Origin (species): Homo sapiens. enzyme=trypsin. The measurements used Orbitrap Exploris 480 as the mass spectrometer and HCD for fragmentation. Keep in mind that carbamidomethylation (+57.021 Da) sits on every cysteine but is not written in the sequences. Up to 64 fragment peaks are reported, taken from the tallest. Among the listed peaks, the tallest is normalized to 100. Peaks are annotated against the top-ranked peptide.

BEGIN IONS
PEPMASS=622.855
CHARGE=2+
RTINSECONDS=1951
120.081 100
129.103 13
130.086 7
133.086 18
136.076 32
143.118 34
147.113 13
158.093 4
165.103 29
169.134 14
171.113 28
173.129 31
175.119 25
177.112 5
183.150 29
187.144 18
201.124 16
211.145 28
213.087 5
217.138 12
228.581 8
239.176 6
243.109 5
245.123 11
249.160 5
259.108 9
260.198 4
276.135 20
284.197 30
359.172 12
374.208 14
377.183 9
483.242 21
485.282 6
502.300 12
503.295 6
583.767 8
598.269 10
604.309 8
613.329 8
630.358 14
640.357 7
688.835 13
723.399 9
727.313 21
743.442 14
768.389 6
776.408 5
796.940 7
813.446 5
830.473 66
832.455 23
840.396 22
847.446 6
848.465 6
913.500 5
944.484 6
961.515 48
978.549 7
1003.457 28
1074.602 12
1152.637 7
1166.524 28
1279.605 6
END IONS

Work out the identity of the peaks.
y1 = 147.113 | y2 = 260.198 | y4 = 502.300 | y5 = 630.358 | y6 = 743.442 | y7 = 830.473 | y8 = 961.515 | y9 = 1074.602 | b2 = 171.113 | b3 = 284.197 | y1-18 = 129.103 | y1-17 = 130.086 | y5-17 = 613.329 | y7-17 = 813.446 | y8-17 = 944.484 | a2 = 143.118

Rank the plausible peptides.
- GLLMSLQNQLK [0.99]

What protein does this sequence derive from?
Centrosomal protein of 70 kDa (CEP70, Q8NHQ1), residues 257 to 267.

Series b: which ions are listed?
b2 and b3.

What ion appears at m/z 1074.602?
Ion y9 is the peak at m/z 1074.602: the last 9 residues (LMSLQNQLK), charge 1+.

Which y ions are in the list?
y1, y2, y4, y5, y6, y7, y8 and y9.